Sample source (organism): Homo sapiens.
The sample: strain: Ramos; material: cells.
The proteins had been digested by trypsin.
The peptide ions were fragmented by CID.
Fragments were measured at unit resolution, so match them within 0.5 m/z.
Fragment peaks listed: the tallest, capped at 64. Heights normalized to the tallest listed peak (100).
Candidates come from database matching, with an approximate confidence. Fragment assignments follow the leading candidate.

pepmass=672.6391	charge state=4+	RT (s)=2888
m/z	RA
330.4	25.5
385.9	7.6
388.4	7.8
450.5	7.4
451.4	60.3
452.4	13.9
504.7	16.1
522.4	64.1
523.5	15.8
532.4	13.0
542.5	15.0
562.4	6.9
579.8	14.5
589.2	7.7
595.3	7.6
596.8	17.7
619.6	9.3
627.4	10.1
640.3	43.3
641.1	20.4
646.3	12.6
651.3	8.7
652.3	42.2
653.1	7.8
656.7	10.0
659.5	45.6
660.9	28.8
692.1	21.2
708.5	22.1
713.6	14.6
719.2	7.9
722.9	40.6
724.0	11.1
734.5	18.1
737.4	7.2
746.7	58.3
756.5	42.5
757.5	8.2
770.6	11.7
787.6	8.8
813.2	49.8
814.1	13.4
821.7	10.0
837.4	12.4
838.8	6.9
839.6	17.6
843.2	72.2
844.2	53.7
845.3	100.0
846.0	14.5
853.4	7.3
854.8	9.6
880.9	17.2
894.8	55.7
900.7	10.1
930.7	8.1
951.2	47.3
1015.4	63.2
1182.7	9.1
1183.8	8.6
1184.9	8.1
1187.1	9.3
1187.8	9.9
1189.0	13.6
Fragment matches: 330.4 (y3(2+)) | 451.4 (y1) | 452.4 (y1 isotope) | 522.4 (y2) | 523.5 (y2 isotope) | 532.4 (b2) | 589.2 (y7(2+)) | 619.6 (b3) | 652.3 (y11(3+)) | 659.5 (y3) | 692.1 (b7(2+)) | 722.9 (b13(3+)) | 734.5 (b4) | 746.7 (b14(3+)) | 756.5 (b8(2+)) | 770.6 (y4-17) | 787.6 (y4) | 813.2 (b9(2+)) | 894.8 (b10(2+)) | 900.7 (y5) | 951.2 (b11(2+)) | 1015.4 (b12(2+))
Suggested sequence: [TMTpro]-NLSDSEK[TMTpro]ELYIQHAK[TMTpro] - 0.99
Molecular formula: C101[13C]21H198N24[15N]6O36
Explained intensity: 50%
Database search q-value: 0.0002
Neutral mass: 2686.527 Da
Residues the ladder does not order: N1-L2, S5-K7